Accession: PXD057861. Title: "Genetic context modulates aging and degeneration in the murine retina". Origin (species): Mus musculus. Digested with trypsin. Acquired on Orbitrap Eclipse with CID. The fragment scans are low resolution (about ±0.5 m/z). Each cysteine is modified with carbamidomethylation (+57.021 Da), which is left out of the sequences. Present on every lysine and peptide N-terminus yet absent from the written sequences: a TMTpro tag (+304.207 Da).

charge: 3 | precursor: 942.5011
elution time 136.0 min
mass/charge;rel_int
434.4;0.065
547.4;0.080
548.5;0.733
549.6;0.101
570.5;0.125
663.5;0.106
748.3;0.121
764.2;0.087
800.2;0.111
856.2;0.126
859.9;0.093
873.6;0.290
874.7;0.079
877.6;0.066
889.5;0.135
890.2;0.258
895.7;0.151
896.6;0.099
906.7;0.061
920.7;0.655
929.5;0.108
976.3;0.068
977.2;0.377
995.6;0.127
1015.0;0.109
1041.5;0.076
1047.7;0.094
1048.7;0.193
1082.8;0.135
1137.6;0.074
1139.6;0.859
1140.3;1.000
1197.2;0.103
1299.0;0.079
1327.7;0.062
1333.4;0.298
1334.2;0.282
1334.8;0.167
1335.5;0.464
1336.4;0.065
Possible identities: {"EYFGQFGEIEAIELPIDPK and a sodium ion in place of a proton (+21.982 Da), position not fixed by the fragments": "low, 40%"}
Precursor neutral mass: 2824.481 Da
Explained peaks:
y2	548.5
y3	663.5
y5	873.6
y7	1137.6
y16^2+	1041.5
b1	434.4
b5	929.5
b13^2+	920.7
b14^2+	977.2
b17^2+	1139.6
a6	1048.7
y2 isotope	549.6
y5 isotope	874.7